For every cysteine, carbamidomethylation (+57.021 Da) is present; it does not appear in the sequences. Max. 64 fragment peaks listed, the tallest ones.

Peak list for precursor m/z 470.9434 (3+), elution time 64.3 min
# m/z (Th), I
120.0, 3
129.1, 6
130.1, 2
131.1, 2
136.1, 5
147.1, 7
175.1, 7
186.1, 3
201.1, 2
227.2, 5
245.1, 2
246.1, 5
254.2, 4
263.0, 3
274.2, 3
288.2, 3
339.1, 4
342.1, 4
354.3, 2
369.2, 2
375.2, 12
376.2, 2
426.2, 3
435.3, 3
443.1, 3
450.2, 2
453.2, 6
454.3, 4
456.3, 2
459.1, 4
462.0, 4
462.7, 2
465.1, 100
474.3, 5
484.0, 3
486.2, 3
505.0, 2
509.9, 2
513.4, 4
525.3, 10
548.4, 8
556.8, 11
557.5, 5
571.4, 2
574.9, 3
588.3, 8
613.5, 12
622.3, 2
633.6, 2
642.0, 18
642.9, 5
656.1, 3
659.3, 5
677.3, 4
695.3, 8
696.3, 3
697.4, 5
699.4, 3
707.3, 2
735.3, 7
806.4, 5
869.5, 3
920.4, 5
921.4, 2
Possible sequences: {"QGLSRPLANVTVR": "99%"}
PTMs: none; Matched intensity: 54%; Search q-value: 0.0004; Protein match: Cytoskeleton-associated protein 2 (Ckap2, Q3V1H1); Precursor neutral mass: 1409.808 Da; Stretches of unproven order: P6-L7
Fragment annotation:
m/z 175.1: y1
m/z 186.1: b2
m/z 274.2: y2
m/z 369.2: b4-NH3
m/z 375.2: y3
m/z 376.2: y3+i
m/z 435.3: y8^2
m/z 465.1: precursor-H2O^3
m/z 474.3: y4
m/z 513.4: y9^2
m/z 525.3: b5-NH3
m/z 556.8: y10^2
m/z 588.3: y5
m/z 613.5: y11^2
m/z 642.0: y12^2
m/z 659.3: y6
m/z 869.5: y8

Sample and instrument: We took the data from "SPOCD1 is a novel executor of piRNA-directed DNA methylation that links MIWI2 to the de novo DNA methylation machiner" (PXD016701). The analysed material came from Mus musculus. The sample: material: foetal testis; time: embryonic day 16.5; genotype: Spocd1 HA-tagged (Spocd1HA/+); treatment: benzonase; extract: anti-HA immunoprecipitation. The sample was digested using trypsin. Mass spectrometer: Orbitrap Fusion Lumos. Fragmentation method: HCD. MS2 resolution: low (0.5 m/z tolerance).